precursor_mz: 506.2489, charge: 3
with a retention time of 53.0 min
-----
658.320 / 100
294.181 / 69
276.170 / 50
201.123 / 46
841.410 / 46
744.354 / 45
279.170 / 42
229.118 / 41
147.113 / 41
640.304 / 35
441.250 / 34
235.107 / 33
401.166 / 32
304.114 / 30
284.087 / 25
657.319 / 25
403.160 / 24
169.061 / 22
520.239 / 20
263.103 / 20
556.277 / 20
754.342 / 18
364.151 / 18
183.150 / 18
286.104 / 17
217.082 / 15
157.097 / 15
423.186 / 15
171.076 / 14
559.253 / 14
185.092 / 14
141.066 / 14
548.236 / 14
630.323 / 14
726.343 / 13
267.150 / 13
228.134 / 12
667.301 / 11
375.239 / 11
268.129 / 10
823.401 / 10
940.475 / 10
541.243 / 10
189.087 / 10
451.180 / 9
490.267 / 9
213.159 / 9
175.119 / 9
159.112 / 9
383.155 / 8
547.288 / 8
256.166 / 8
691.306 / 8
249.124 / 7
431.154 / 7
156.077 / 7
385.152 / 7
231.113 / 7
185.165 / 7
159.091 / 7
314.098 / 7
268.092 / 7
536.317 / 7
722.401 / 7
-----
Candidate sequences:
  EGDFKVPSTDFFK (99%)
Molecular formula: C71H101N15O22; Monoisotopic mass: 1515.7246 Da; Precursor mass error: +0.2 ppm; Intensity explained: 65%; Bonds covered: 8 of 12; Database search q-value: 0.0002; Protein: Aminopeptidase (MMYC01_204192, A0A175W353); Residues the ladder does not order: E1-K5
Explained peaks: 147.11 = y(1) +K, 294.18 = y(2) +F, 441.25 = y(3) +F, 556.28 = y(4) +D, 657.32 = y(5) +T, 744.35 = y(6) +S, 841.41 = y(7) +P, 940.48 = y(8) +V, 276.17 = y(2)-18, 640.30 = y(5)-17, 726.34 = y(6)-18, 823.40 = y(7)-18, 169.06 = b(2)-18, 284.09 = b(3)-18, 431.15 = b(4)-18, 559.25 = b(5)-18, 658.32 = b(6)-18, 157.10 = PS-28 internal, 171.08 = ST-18 internal, 185.09 = PS internal, 189.09 = ST internal, 217.08 = TD internal, 235.11 = DF-28 internal, 263.10 = DF internal, 286.10 = STD-18 internal, 304.11 = STD internal, 364.15 = TDF internal, 375.24 = FKV internal, 401.17 = PSTD internal, 451.18 = STDF internal, 490.27 = DFKV internal, 548.24 = PSTDF internal

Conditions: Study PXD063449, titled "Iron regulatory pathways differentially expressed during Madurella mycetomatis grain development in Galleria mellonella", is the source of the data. The sample was obtained from Madurella mycetomatis. Experimental condition: strain: MM55; material: mycelia; treatment: iron limitation; time: 7 days; medium: iron-deplete yeast nitrogen base with glucose and glutamine, pH 6.5; extract: SDS lysate, FASP tryptic digest. Proteins were subjected to digestion with trypsin. Peptides were fragmented with HCD and the spectra were recorded on Q Exactive.